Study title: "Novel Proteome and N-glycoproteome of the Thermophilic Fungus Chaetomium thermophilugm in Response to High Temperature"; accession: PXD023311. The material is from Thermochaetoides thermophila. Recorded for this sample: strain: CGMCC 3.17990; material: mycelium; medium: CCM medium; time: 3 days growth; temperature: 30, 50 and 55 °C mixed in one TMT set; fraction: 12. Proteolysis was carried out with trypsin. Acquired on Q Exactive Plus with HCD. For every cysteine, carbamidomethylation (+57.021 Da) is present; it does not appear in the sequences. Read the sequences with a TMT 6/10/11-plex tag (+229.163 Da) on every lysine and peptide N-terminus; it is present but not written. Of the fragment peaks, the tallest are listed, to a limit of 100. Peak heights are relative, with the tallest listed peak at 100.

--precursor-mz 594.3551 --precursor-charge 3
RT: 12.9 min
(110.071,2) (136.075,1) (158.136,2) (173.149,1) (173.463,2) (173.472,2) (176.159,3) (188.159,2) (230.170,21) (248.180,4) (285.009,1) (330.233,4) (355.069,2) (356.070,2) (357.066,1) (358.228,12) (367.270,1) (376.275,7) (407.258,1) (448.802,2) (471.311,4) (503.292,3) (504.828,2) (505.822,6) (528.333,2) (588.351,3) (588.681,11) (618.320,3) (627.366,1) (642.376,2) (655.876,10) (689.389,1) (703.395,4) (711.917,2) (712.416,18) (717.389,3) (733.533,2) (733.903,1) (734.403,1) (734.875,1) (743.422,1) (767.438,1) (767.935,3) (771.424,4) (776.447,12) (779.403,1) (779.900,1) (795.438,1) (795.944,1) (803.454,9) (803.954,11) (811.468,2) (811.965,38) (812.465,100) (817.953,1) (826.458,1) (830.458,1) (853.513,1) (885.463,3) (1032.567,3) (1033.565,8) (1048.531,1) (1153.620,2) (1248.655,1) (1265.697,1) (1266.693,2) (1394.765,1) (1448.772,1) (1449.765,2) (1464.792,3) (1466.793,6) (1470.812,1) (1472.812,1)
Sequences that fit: {"QLGNENYKK": 0.99}
Modifications: only the fixed ones
Elemental formula: C71[13C]12H136N17[15N]3O22
Precursor mass error: -1.0 ppm
Matched intensity: 32%
Cleavages seen: 8 of 8
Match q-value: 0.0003
Protein match: Putative heat shock protein (CTHT_0055270, G0SBY8)
Position in protein: 262-270
Measured neutral mass: 1780.043 Da
Residues the ladder does not order: none
Ions assigned: Y immonium = 136.075, intact tag = 230.170, a1 = 330.233, b1 = 358.228, y2++ = 367.270, y1 = 376.275, y3++ = 448.802, b2 = 471.311, y4++ = 505.822, b3 = 528.333, p-H2O+++ = 588.351, p-NH3+++ = 588.681, y6++ = 627.366, b4 = 642.376, y7++ = 655.876, b8++ = 703.395, y8++ = 712.416, y2 = 733.533, a5 = 743.422, b5 = 771.424, b6 = 885.463, b7 = 1048.531